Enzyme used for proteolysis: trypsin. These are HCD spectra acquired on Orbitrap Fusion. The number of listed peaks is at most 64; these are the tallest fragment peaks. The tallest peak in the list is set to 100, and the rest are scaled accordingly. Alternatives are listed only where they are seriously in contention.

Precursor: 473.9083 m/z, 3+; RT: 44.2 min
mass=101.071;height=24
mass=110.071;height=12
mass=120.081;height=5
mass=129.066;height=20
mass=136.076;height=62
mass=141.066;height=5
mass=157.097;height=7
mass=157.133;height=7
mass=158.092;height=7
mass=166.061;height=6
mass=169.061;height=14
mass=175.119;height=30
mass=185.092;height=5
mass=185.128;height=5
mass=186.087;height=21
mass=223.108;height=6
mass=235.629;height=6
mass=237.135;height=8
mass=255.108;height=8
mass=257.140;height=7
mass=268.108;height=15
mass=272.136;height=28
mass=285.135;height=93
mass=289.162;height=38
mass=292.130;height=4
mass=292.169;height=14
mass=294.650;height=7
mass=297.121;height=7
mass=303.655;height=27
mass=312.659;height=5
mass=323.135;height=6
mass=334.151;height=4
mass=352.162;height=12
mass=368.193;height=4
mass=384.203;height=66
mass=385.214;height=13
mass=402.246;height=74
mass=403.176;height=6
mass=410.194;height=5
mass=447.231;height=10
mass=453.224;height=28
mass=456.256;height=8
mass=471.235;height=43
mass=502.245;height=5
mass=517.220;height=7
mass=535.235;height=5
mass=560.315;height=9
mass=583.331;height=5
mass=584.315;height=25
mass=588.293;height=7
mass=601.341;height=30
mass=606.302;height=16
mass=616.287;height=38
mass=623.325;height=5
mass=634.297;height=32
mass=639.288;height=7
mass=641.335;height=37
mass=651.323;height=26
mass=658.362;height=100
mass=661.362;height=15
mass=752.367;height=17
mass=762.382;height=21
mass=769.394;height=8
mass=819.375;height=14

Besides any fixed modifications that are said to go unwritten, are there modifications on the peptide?
No, nothing to report.

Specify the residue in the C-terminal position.
Arginine, i.e. R.

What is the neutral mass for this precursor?
Using (m/z − 1.00728) × 3, the mass is 1418.703 Da.

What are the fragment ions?
175.119 is y1+ +R; 289.162 is y2+ +N; 402.246 is y3+ +L; 601.341 is y5+ +QA; 658.362 is y6+ +G; 285.135 is b2+ +FH; 384.203 is b3+ +V; 471.235 is b4+ +S; 634.297 is b5+ +Y; 819.375 is b7+ +QG; 410.194 is b7++; 158.092 is y1-NH3+; 272.136 is y2-NH3+; 456.256 is y4-NH3+; 584.315 is y5-NH3+; 641.335 is y6-NH3+; 769.394 is y7-NH3+; 453.224 is b4-H2O+; 616.287 is b5-H2O+; 257.140 is a2+; 606.302 is a5+; 157.133 is int. AL-CO; 185.128 is int. AL; 186.087 is int. QG; 237.135 is int. HV; 292.130 is int. YQ; 101.071 is Q immonium; 110.071 is H immonium; 120.081 is F immonium; 136.076 is Y immonium

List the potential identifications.
FHVSYQGQALNR
Confidence: 0.99

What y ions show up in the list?
y1, y2, y3, y5 and y6.

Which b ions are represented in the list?
b2, b3, b4, b5 and b7.

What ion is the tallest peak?
You are looking at y6+ at m/z 658.362, which corresponds to the last 6 residues (GQALNR), charge 1+.